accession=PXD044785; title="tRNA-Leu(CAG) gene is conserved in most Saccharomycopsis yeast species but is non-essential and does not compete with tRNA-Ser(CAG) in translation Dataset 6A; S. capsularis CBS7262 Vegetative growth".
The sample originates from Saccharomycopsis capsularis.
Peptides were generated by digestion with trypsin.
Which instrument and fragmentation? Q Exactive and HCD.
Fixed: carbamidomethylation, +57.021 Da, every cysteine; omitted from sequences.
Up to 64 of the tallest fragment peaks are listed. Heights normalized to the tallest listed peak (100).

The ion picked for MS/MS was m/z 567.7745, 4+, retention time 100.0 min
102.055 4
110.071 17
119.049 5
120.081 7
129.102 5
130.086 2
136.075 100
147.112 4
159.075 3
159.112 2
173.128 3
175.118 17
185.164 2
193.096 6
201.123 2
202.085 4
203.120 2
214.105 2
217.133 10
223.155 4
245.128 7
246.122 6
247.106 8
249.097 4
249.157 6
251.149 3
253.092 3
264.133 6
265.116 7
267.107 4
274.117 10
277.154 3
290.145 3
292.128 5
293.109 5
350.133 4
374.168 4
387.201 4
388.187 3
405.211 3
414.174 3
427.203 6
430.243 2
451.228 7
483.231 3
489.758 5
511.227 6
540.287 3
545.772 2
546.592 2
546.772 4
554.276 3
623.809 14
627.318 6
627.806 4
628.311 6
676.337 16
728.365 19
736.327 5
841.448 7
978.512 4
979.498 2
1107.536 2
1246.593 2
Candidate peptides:
1. QYIYEGYPFEHITSIHDR, probability 0.99
Monoisotopic mass: 2267.0647 Da | Mass error: +1.8 ppm | Share of listed intensity explained: 79% | Bond coverage: 13 of 17 | Protein: Dck1 protein (DASC09_011730, A0AAV5QGG1)
Assigned peaks: {"immonium E": 102.055, "immonium H": 110.071, "immonium F": 120.081, "immonium Y": 136.075, "internal SI-CO": 173.128, "y1": 175.118, "internal SI": 201.123, "y3^2+": 214.105, "internal PF-CO": 217.133, "internal HI-CO": 223.155, "internal PF": 245.128, "internal EH-H2O": 249.097, "internal YI-CO": 249.157, "internal HI": 251.149, "internal HD": 253.092, "a2": 264.133, "internal YE-CO": 265.116, "internal EH": 267.107, "b2-H2O": 274.117, "internal YI": 277.154, "y2": 290.145, "b2": 292.128, "internal YE": 293.109, "internal YEG": 350.133, "internal PFE": 374.168, "b3-H2O": 387.201, "b3-NH3": 388.187, "b3": 405.211, "internal FEH": 414.174, "y3": 427.203, "y11^3+": 451.228, "y8^2+": 489.758, "internal PFEH": 511.227, "y4": 540.287, "y9^2+": 554.276, "y5": 627.318, "y10^2+": 627.806, "y11^2+": 676.337, "y6": 728.365, "b6-H2O": 736.327, "y7": 841.448, "y8": 978.512}